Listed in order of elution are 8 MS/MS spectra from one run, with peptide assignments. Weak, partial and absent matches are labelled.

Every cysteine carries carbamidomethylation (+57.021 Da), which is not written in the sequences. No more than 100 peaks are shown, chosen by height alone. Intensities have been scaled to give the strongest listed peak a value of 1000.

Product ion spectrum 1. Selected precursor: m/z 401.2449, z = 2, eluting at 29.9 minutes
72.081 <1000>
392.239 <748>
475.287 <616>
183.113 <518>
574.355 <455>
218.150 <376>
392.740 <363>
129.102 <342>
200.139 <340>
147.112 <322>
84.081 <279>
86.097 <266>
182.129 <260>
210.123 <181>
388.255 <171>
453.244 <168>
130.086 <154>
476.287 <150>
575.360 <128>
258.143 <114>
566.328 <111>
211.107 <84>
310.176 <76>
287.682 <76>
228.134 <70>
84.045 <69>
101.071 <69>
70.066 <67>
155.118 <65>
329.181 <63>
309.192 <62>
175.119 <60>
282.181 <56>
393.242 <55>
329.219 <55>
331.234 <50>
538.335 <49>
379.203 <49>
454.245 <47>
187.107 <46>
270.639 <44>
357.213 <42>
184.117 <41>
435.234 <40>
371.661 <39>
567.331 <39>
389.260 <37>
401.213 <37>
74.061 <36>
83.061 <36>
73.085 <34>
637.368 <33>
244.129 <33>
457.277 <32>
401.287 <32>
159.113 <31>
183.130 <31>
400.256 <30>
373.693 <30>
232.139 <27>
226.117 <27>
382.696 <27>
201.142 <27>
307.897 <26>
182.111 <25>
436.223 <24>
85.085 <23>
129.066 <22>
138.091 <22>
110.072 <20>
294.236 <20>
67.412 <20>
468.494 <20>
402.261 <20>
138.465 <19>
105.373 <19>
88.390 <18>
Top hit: QVVSGIAK
Posterior probability: 99%
Modified residues: none; Error: -0.4 ppm
Matched peaks: 147.112 [y1], 218.150 [y2], 331.234 [y3], 388.255 [y4], 475.287 [y5], 574.355 [y6], 287.682 [y6²⁺], 228.134 [b2], 129.102 [y1-H2O], 130.086 [y1-NH3], 457.277 [y5-H2O], 210.123 [b2-H2O], 211.107 [b2-NH3], 309.192 [b3-H2O], 310.176 [b3-NH3], 453.244 [b5-H2O], 566.328 [b6-H2O], 637.368 [b7-H2O], 101.071 [a1], 200.139 [a2], 392.239 [parent-H2O²⁺], 159.113 [internal VS-CO], 187.107 [internal VS], 226.117 [internal VSG-H2O], 244.129 [internal VSG], 258.143 [internal SGI], 329.181 [internal SGIA], 357.213 [internal VSGI], 72.081 [immonium V], 84.045 [immonium Q-NH3], 84.081 [immonium K-NH3], 86.097 [immonium L/I], 73.085 [immonium V iso1], 85.085 [immonium K-NH3 iso1], 201.142 [a2 iso1], 389.260 [y4 iso1], 392.740 [parent-H2O²⁺ iso1], 393.242 [parent-H2O²⁺ iso2], 454.245 [b5-H2O iso1], 476.287 [y5 iso1], 567.331 [b6-H2O iso1], 575.360 [y6 iso1]

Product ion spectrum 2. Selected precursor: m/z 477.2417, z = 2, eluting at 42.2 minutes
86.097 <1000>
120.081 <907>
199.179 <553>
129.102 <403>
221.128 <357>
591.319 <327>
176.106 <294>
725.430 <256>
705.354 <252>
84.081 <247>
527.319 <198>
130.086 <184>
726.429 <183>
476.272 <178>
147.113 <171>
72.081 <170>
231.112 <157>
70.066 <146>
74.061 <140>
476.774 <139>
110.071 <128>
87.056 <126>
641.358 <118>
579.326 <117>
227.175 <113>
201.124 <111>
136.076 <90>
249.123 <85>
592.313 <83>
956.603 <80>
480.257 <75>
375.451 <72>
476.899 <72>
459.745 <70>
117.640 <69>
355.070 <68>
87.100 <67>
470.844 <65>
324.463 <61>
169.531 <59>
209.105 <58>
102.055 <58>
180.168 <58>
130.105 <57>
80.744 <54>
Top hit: FTNPSM(ox)LK
Posterior probability: 90%
Modified residues: oxidation on M6; Error: +0.0 ppm
Matched peaks: 147.113 [y1], 591.319 [y5], 705.354 [y6], 249.123 [b2], 129.102 [y1-H2O], 130.086 [y1-NH3], 527.319 [y5-CH4SO], 641.358 [y6-CH4SO], 231.112 [b2-H2O], 221.128 [a2], 70.066 [immonium P], 74.061 [immonium T], 84.081 [immonium K-NH3], 86.097 [immonium L/I], 87.056 [immonium N], 120.081 [immonium F], 87.100 [immonium L/I iso1], 130.105 [y1-H2O iso1]

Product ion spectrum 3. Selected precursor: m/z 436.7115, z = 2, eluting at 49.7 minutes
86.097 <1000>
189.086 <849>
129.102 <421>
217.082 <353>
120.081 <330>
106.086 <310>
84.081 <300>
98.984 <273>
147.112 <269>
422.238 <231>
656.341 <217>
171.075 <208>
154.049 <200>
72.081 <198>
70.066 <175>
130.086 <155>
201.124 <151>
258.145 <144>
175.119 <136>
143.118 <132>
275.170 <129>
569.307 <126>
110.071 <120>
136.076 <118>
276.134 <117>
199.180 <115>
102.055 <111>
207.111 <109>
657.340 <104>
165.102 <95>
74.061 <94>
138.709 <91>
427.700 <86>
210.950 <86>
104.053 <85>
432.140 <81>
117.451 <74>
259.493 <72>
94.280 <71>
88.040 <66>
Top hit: SESFFQK
Posterior probability: 99%
Modified residues: none; Error: +1.0 ppm
Matched peaks: 147.112 [y1], 275.170 [y2], 422.238 [y3], 569.307 [y4], 656.341 [y5], 217.082 [b2], 129.102 [y1-H2O], 130.086 [y1-NH3], 258.145 [y2-NH3], 189.086 [a2], 427.700 [parent-H2O²⁺], 84.081 [immonium K-NH3], 102.055 [immonium E], 120.081 [immonium F], 657.340 [y5 iso1]

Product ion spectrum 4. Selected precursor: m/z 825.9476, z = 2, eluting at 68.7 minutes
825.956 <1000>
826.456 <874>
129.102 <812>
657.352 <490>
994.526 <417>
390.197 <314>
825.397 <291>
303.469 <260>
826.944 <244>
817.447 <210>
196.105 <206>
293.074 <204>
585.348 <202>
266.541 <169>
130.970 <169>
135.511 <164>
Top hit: KLGYLNAYAPAVNEK
Posterior probability: 60%
Matched peaks: 390.197 [y3], 657.352 [y6], 994.526 [b9], 129.102 [y1-H2O], 817.447 [parent-NH3²⁺]

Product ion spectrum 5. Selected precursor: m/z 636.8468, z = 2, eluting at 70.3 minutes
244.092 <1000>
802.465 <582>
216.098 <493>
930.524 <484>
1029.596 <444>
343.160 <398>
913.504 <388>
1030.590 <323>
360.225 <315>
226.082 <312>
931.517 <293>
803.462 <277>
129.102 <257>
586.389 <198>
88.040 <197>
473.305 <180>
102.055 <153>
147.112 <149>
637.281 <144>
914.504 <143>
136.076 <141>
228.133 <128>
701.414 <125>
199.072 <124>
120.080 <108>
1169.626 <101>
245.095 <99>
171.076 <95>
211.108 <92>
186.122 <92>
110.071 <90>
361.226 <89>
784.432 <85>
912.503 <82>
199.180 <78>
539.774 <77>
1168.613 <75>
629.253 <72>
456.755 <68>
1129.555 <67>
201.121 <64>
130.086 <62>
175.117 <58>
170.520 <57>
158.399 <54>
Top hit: NEVQTDLIGGVK
Posterior probability: 90%
Modified residues: none; Error: +5.4 ppm
Matched peaks: 147.112 [y1], 360.225 [y4], 473.305 [y5], 586.389 [y6], 701.414 [y7], 802.465 [y8], 930.524 [y9], 1029.596 [y10], 244.092 [b2], 343.160 [b3], 129.102 [y1-H2O], 130.086 [y1-NH3], 912.503 [y9-H2O], 913.504 [y9-NH3], 456.755 [y9-H2O²⁺], 226.082 [b2-H2O], 216.098 [a2], 228.133 [internal VQ], 88.040 [immonium D], 102.055 [immonium E], 245.095 [b2 iso1], 361.226 [y4 iso1], 803.462 [y8 iso1], 914.504 [y9-NH3 iso1], 1030.590 [y10 iso1]

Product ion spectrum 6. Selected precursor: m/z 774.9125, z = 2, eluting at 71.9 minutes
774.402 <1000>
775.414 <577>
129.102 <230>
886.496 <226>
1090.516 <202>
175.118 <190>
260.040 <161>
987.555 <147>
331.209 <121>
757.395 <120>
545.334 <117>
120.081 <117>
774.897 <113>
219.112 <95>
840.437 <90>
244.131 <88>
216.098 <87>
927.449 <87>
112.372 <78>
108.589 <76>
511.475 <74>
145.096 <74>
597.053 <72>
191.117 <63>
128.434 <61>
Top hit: AFTNQTSQNIIGVR
Posterior probability: 90%
Modified residues: none; Error: +3.1 ppm
Matched peaks: 175.118 [y1], 331.209 [y3], 886.496 [y8], 987.555 [y9], 219.112 [b2], 191.117 [a2], 120.081 [immonium F]

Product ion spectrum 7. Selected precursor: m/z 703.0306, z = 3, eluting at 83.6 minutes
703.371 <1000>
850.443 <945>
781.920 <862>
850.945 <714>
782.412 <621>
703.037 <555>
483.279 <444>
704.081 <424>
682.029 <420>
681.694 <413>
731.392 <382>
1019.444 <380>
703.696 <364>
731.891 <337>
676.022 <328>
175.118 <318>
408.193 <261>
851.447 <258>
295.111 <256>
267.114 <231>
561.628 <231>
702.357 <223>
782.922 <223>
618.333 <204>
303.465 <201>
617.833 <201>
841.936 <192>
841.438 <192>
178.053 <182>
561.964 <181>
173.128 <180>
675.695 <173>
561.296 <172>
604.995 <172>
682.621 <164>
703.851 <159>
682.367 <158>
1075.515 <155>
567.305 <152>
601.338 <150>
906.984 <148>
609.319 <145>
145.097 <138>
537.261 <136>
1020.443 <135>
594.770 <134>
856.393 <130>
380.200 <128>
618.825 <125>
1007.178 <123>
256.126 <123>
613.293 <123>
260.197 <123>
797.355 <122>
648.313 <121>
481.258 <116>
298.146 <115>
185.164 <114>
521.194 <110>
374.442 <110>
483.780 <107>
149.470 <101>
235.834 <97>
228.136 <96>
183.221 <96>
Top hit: M(ox)FIHTVQPGDSLFSISRR
Posterior probability: 90%
Modified residues: oxidation on M1; Error: +0.9 ppm
Matched peaks: 175.118 [y1], 483.279 [y8²⁺], 617.833 [y11²⁺], 731.392 [y13²⁺], 781.920 [y14²⁺], 850.443 [y15²⁺], 906.984 [y16²⁺], 604.995 [y16³⁺], 295.111 [b2], 408.193 [b3], 601.338 [y5-NH3], 609.319 [y11-NH3²⁺], 841.438 [y15-H2O²⁺], 481.258 [b4-CH4SO], 856.393 [b7-NH3], 267.114 [a2], 380.200 [a3], 681.694 [parent-CH4SO³⁺], 228.136 [internal VQ], 483.780 [y8²⁺ iso1], 618.333 [y11²⁺ iso1], 682.029 [parent-CH4SO³⁺ iso1], 682.367 [parent-CH4SO³⁺ iso2], 731.891 [y13²⁺ iso1], 841.936 [y15-H2O²⁺ iso1], 850.945 [y15²⁺ iso1], 851.447 [y15²⁺ iso2]

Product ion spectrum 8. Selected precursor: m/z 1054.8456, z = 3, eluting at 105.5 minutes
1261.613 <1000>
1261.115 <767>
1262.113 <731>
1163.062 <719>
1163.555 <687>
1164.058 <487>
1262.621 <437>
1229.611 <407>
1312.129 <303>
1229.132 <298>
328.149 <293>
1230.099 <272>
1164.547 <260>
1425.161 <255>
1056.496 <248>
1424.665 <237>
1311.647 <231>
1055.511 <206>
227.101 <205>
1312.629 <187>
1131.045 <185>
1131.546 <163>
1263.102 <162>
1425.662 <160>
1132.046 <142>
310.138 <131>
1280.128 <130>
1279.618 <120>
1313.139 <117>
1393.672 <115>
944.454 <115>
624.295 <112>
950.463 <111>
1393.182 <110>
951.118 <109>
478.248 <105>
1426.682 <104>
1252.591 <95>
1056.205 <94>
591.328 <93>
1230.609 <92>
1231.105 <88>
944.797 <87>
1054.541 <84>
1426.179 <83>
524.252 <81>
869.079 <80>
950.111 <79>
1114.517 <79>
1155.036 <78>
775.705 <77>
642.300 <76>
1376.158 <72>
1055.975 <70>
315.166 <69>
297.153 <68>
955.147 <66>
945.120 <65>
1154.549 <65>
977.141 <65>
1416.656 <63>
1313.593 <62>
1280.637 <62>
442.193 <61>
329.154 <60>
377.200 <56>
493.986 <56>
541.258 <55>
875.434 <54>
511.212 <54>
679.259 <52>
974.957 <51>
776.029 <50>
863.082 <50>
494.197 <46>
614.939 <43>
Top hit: ISNPETPVPATSQM(ox)NDRDFVNELLTTEK
Posterior probability: 90%
Modified residues: oxidation on M14; Error: -1.2 ppm
Matched peaks: 377.200 [y3], 478.248 [y4], 591.328 [y5], 1114.517 [y19²⁺], 1163.062 [y20²⁺], 1261.115 [y22²⁺], 1311.647 [y23²⁺], 1376.158 [y24²⁺], 1424.665 [y25²⁺], 315.166 [b3], 541.258 [b5], 642.300 [b6], 1131.045 [y20-CH4SO²⁺], 1154.549 [y20-NH3²⁺], 1252.591 [y22-NH3²⁺], 297.153 [b3-H2O], 624.295 [b6-H2O], 227.101 [internal PE], 310.138 [internal PET-H2O], 328.149 [internal PET], 442.193 [internal NPET], 329.154 [internal PET iso1], 1131.546 [y20-CH4SO²⁺ iso1], 1132.046 [y20-CH4SO²⁺ iso2], 1163.555 [y20²⁺ iso1], 1164.058 [y20²⁺ iso2], 1261.613 [y22²⁺ iso1], 1262.113 [y22²⁺ iso2], 1262.621 [y22²⁺ iso3], 1425.161 [y25²⁺ iso1], 1425.662 [y25²⁺ iso2]

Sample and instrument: Taxon: Bacillus atrophaeus ATCC 9372. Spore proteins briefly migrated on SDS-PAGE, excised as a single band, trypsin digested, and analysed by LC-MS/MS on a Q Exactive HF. The sample: strain: ATCC 9372; material: spores; extract: SDS-PAGE single band, trypsin digest. The protease used was trypsin. MS/MS acquired on Q Exactive HF.